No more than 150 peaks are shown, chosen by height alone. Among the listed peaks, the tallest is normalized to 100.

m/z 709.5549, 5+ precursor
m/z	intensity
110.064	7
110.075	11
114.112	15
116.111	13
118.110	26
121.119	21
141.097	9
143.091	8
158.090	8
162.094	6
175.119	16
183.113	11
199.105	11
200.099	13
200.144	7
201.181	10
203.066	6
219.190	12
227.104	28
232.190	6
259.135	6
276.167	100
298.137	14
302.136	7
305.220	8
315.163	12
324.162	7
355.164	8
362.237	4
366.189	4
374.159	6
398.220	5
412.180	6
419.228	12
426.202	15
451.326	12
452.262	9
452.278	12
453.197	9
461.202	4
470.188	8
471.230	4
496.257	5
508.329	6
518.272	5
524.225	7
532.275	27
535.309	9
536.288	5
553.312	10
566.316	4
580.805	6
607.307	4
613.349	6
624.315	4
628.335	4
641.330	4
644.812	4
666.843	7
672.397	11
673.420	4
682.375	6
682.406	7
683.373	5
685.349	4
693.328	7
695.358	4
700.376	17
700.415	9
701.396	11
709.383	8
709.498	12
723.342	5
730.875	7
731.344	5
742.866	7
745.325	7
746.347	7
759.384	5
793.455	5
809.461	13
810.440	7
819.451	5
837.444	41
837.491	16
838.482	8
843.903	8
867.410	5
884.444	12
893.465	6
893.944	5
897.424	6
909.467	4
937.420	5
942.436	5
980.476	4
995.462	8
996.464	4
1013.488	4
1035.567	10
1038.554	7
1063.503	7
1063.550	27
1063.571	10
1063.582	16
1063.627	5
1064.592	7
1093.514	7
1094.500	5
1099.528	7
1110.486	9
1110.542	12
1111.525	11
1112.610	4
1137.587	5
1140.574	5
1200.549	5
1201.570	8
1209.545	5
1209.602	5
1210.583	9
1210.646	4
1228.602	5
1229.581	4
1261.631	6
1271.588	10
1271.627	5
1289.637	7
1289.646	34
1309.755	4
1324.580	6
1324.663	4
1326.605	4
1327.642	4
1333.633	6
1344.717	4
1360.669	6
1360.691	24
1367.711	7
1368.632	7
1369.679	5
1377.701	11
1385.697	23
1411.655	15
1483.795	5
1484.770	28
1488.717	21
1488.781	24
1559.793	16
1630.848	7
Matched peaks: {"276.17": "y2", "837.44": "b4", "1289.65": "b8", "1484.77": "y13", "227.10": "int(PE)", "1063.55": "b6", "532.28": "b6++", "118.11": "reporter ion", "1360.69": "b9", "1385.70": "y12", "1488.72": "b10", "121.12": "reporter ion", "1559.79": "b11", "175.12": "y1", "114.11": "reporter ion", "298.14": "int(PEA)", "116.11": "reporter ion", "809.46": "a4", "419.23": "b4++", "884.44": "y16-H2O++", "452.28": "b1", "315.16": "int(QVS)", "199.11": "int(PE-CO)", "672.40": "a3", "1271.59": "y11-NH3", "453.20": "int(PEPE)", "535.31": "b2-H2O", "158.09": "y1-NH3", "843.90": "y15++", "470.19": "int(PEQD)", "1630.85": "b12", "302.14": "int(VSD)", "693.33": "y12++", "1368.63": "y12-NH3", "742.87": "y13++", "1099.53": "y9-NH3", "374.16": "y3-NH3", "580.81": "b7++", "203.07": "int(SD)", "259.14": "y2-NH3", "682.38": "b3-H2O", "1271.63": "b8-H2O", "819.45": "b4-H2O", "1200.55": "y10-NH3", "683.37": "b3-H2O M+1", "644.81": "y11++"}
Call: (+304.21)-FTFHPEPEAQAAQVSDVPATSQRPEQDTR [0.99]
Molecular formula: C146[13C]7H235N44[15N]O52; Monoisotopic mass: 3542.7333 Da; Mass error: +1.4 ppm; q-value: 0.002; Source protein: Coiled-coil domain-containing protein 22 (CCDC22, A0ABI7W8B4); Observed mass: 3542.738 Da; Order not shown by the fragments: T2-H4, P5-E6, Q13-V14, S15-D16, A19-D27

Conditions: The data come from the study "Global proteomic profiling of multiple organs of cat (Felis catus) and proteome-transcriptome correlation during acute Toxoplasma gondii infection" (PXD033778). Organism: Felis catus. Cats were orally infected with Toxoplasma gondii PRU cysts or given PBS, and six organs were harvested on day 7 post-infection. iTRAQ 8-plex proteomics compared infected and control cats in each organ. Conditions of this sample: time: 7 days post-infection. Protein digestion was performed with trypsin. The experiment used TripleTOF 5600 as its mass spectrometer.